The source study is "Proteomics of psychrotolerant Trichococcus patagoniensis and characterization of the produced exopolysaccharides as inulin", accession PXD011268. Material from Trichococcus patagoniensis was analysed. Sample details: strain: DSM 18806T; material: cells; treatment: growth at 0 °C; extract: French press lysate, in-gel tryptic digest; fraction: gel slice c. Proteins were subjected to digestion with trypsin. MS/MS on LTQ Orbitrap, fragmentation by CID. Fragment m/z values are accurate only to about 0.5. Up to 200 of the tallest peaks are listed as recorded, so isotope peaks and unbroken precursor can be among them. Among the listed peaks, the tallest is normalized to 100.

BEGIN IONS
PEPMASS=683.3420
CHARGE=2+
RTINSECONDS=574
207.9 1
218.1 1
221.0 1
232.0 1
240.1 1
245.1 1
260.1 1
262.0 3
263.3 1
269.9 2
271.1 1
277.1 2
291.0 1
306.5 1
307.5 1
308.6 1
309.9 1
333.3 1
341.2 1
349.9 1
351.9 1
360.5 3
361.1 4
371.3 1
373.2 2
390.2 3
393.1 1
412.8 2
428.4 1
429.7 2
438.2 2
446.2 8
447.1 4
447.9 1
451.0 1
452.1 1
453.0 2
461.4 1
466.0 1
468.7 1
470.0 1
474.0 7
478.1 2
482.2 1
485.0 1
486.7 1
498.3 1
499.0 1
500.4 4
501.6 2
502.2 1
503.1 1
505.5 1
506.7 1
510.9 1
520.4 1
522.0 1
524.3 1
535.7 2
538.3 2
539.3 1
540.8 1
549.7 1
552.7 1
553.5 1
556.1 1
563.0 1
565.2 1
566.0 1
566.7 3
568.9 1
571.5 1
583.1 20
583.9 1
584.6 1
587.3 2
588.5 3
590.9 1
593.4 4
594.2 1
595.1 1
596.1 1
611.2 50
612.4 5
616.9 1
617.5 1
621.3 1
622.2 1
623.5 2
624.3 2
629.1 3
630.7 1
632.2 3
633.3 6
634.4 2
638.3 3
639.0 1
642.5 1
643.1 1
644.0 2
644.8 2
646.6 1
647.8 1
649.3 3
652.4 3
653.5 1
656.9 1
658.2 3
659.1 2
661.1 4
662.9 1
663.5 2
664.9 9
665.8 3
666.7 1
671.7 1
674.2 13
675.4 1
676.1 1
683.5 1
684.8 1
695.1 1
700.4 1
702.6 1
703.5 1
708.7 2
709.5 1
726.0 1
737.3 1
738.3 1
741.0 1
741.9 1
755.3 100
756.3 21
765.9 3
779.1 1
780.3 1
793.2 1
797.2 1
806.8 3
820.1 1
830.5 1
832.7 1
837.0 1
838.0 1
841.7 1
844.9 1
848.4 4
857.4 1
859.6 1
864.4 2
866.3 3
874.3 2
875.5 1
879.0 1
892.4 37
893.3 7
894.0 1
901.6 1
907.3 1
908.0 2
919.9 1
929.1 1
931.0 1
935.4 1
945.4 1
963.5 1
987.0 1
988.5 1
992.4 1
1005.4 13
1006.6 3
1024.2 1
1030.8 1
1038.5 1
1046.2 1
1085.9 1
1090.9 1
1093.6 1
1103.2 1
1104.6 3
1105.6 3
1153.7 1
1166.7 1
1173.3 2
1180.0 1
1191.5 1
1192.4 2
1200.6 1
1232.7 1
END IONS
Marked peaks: y6 658.2, y7 755.3, y8 892.4, y9 1005.4, y10 1104.6, b2 262.0, b3 361.1, b5 611.2, b8 866.3, y8-H2O 874.3, b8-H2O 848.4, a4 446.2, a5 583.1, precursor-H2O(2+) 674.2, b5 13C 612.4, y7 13C 756.3, y8-H2O 13C 875.5, y8 13C 893.3, y9 13C 1006.6
Leading candidate: TC[Carbamidomethyl]VLHPASSTHR (very high, 99%)
Intensity explained: 59%
Bonds covered: 6 of 11
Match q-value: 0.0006
Order taken from the database: T1-C2, A7-S8, S9-R12